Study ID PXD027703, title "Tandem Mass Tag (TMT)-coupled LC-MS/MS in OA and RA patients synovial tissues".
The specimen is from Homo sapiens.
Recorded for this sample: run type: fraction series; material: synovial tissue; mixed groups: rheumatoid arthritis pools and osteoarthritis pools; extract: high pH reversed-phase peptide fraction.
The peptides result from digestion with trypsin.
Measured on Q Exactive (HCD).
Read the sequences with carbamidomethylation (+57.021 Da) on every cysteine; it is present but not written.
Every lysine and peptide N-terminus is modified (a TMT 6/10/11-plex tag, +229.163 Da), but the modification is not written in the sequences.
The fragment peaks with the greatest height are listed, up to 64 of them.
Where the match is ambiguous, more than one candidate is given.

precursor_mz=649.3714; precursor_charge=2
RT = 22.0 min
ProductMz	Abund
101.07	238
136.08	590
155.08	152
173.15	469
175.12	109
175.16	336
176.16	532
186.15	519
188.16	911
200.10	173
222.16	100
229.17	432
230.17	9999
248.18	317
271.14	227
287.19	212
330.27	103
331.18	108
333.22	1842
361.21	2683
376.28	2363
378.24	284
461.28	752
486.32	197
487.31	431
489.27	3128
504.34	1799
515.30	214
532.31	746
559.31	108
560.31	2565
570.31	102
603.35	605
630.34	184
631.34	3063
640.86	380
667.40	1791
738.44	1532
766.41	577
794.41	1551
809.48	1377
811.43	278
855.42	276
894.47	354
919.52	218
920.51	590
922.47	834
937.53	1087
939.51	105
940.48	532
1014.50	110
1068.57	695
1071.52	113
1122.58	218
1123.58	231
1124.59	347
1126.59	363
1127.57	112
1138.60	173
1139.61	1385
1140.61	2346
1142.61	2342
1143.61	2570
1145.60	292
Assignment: MQAAYQK - 99%
Molecular formula: C52[13C]8H98N12[15N]2O15S | Calculated monoisotopic mass: 1296.7266 Da | Bond coverage: 6 of 6 | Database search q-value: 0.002 | Taxon: Homo sapiens | Measured neutral mass: 1296.728 Da | Cleavage: one end was not made by the enzyme | Order taken from the database: none
Assigned peaks: 230.17 is intact tag, 489.27 is b2+, 631.34 is b4+, 361.21 is b1+, 560.31 is b3+, 376.28 is y1+, 333.22 is a1+, 504.34 is y2+, 667.40 is y3+, 794.41 is b5+, 738.44 is y4+, 809.48 is y5+, 937.53 is y6+, 922.47 is b6+, 461.28 is a2+, 532.31 is a3+, 603.35 is a4+, 136.08 is imm Y, 920.51 is y6-NH3+, 766.41 is a5+, 487.31 is y2-NH3+, 640.86 is precursor-NH3++, 894.47 is a6+, 101.07 is imm Q, 271.14 is QAA internal, 486.32 is y2-H2O+, 200.10 is QA internal